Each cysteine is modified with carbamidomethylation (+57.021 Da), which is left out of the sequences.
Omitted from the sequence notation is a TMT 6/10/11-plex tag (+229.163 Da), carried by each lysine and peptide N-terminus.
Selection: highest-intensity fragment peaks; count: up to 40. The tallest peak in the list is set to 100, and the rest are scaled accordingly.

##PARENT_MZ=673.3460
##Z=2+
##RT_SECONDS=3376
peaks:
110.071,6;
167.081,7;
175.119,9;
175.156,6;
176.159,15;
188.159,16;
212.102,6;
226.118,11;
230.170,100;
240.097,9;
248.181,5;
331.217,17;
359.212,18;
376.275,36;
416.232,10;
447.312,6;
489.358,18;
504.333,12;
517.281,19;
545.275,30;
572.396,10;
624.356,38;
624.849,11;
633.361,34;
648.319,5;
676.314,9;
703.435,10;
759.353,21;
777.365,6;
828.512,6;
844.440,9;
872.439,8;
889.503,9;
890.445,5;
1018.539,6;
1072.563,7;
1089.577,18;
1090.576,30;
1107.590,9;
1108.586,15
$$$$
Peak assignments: 376.275 [y1]; 489.358 [y2]; 359.212 [b1]; 416.232 [b2]; 545.275 [b3]; 676.314 [b4]; 572.396 [y3-H3PO4]; 703.435 [y4-H3PO4]; 889.503 [y6-H3PO4]; 759.353 [b5-H3PO4]; 872.439 [b6-H3PO4]; 331.217 [a1]; 517.281 [a3]; 648.319 [a4]; 624.356 [precursor-H3PO4++]; 230.170 [tag ion]
Match: EGEMT[Phospho]LK (confident, 99%)
Mods: phosphorylation on T5
Formula: C49[13C]8H99N10[15N]2O20PS
Theoretical neutral mass: 1344.6766 Da
Error: +0.6 ppm
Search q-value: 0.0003
Protein match: Proteasome subunit alpha type-4 (PSMA4, P25789)
Residues: 181-187
Stretches of unproven order: none

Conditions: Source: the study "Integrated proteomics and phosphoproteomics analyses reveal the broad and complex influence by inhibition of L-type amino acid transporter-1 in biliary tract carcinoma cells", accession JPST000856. The sample derives from Homo sapiens. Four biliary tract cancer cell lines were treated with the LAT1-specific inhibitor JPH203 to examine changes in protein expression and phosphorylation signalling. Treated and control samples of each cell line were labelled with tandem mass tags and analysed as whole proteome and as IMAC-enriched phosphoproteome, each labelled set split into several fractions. Sample conditions: strain: KKU-100; material: biliary tract cancer cells; extract: IMAC phosphopeptide enrichment. The proteins had been digested by trypsin. The instrument was Q Exactive.